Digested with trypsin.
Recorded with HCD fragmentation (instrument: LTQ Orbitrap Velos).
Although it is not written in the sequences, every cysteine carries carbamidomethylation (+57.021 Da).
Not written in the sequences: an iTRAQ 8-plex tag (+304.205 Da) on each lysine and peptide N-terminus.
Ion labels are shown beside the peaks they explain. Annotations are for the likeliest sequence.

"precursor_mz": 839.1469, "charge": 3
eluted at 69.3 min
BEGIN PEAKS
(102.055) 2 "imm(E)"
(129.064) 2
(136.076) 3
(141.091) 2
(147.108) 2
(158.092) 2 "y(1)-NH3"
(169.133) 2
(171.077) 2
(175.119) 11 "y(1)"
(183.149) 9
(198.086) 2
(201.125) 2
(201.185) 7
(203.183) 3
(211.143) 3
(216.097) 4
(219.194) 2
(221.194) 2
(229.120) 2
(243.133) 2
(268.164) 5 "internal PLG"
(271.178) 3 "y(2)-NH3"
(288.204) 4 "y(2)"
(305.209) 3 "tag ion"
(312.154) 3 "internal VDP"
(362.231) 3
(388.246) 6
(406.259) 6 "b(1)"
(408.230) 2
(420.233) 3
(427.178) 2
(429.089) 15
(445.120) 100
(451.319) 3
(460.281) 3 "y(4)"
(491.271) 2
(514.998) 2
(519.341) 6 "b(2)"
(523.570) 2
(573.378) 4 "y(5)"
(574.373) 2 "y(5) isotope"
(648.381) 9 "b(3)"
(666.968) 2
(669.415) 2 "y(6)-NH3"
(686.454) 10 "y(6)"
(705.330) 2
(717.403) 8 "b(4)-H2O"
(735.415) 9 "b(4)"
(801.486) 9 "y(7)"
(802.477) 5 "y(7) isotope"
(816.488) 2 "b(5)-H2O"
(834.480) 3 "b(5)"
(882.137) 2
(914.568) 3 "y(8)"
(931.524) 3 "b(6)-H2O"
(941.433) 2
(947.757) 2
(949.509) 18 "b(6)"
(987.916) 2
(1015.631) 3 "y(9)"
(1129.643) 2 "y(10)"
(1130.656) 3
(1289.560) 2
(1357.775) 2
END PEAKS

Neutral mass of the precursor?
Neutral mass = 3 × (m/z − 1.00728) = 2514.419 Da.

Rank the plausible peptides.
TLESVDPLGGLNTIDILTAIR
Certainty: high, 99%

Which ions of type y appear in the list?
y1, y2, y4, y5, y6, y7, y8, y9 and y10.

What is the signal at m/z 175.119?
At m/z 175.119: y(1), corresponding to the last residue (R), charge 1+.

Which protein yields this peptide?
Dynamin-1-like protein (Dnm1l, O35303, Rattus norvegicus), residues 390 to 410.

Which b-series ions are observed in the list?
b1, b2, b3, b4, b5 and b6.